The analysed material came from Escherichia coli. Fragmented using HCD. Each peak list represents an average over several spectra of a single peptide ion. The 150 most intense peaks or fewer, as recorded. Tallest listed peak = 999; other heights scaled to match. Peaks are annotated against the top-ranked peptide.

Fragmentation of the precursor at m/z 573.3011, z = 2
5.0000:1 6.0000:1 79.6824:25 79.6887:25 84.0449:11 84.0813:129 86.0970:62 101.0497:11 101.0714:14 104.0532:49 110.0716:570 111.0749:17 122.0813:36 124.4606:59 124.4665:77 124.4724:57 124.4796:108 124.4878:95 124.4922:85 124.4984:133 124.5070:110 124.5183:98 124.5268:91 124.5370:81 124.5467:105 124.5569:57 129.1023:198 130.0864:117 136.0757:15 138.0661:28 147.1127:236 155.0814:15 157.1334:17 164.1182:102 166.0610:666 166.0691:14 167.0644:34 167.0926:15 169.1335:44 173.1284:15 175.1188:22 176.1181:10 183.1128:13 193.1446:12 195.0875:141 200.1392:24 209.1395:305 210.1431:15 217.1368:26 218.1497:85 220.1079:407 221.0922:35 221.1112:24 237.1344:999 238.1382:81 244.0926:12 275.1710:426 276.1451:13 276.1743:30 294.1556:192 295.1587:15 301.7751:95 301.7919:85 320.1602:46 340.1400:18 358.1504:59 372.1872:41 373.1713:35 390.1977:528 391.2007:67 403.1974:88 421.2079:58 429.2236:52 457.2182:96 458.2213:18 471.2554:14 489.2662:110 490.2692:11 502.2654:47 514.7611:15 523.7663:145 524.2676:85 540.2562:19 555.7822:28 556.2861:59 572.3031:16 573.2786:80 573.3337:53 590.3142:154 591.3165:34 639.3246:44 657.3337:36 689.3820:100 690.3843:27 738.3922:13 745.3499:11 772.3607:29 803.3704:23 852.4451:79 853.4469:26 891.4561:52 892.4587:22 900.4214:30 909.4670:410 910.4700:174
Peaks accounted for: 147.11 y(1) +K | 218.15 y(2) +A | 275.17 y(3) +G | 390.20 y(4) +N[Deamidated] | 489.27 y(5) +V | 590.31 y(6) +T | 689.38 y(7) +V | 852.45 y(8) +Y | 909.47 y(9) +G | 523.77 y(10)²⁺ +H | 237.13 b(2) +VH | 294.16 b(3) +G | 457.22 b(4) +Y | 556.29 b(5) +V | 657.33 b(6) +T | 129.10 y(1)-H2O | 130.09 y(1)-NH3 | 200.14 y(2)-H2O | 372.19 y(4)-H2O | 373.17 y(4)-NH3 | 891.46 y(9)-H2O | 514.76 y(10)-H2O²⁺ | 276.15 b(3)-H2O | 639.32 b(6)-H2O | 738.39 b(7)-H2O | 209.14 a(2) | 429.22 a(4) | 167.09 internal-HG-CO | 195.09 internal-HG | 221.09 internal-GY | 244.09 internal-N[Deamidated]GA | 320.16 internal-GYV | 358.15 internal-HGY | 421.21 internal-GYVT | 84.08 imm(K-NH3) | 110.07 imm(H) | 136.08 imm(Y) | 111.07 imm(H)+i | 210.14 a(2)+i | 238.14 b(2)+i | 276.17 y(3)+i | 295.16 b(3)+i | 391.20 y(4)+i | 458.22 b(4)+i | 490.27 y(5)+i | 524.27 y(10)²⁺+i | 591.32 y(6)+i | 690.38 y(7)+i | 853.45 y(8)+i | 892.46 y(9)-H2O+i | 910.47 y(9)+i
Putative IDs:
#1 VHGYVTVN[Deamidated]GAK [very high, 99%]
Formula: C51H80N14O16
Matched intensity: 64%
Backbone bonds with an ion: 10 of 10
From protein: Methionine--tRNA ligase (metG, P00959)
Location: 323-333
Protein's organism: Escherichia coli